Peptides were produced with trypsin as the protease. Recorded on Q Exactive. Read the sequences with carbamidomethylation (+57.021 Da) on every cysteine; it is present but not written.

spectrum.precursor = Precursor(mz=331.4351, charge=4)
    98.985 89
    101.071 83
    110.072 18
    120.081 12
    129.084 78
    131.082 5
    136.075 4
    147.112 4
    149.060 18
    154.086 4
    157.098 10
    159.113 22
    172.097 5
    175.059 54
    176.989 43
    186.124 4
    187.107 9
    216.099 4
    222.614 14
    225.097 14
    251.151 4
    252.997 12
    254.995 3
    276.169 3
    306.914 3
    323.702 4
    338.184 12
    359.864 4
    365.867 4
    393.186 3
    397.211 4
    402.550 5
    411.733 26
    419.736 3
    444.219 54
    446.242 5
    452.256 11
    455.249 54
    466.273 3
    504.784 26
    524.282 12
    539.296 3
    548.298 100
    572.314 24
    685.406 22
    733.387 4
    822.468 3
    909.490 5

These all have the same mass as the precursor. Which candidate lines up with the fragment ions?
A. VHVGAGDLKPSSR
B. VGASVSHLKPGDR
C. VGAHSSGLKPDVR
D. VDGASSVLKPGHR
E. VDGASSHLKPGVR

VGASVSHLKPGDR, choice B.

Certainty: 99%
Fragment matches:
y4: 444.219
y4²⁺: 222.614
y5: 572.314
y6: 685.406
y7: 822.468
y7²⁺: 411.733
y8: 909.490
y8²⁺: 455.249
y9²⁺: 504.784
y10²⁺: 548.298
y10³⁺: 365.867
b2: 157.098
y8-H2O²⁺: 446.242
y10-H2O²⁺: 539.296
internal SV-CO: 159.113
internal SV: 187.107
internal GAS: 216.099
internal SH: 225.097
internal HL: 251.151
internal SHL: 338.184
imm(H): 110.072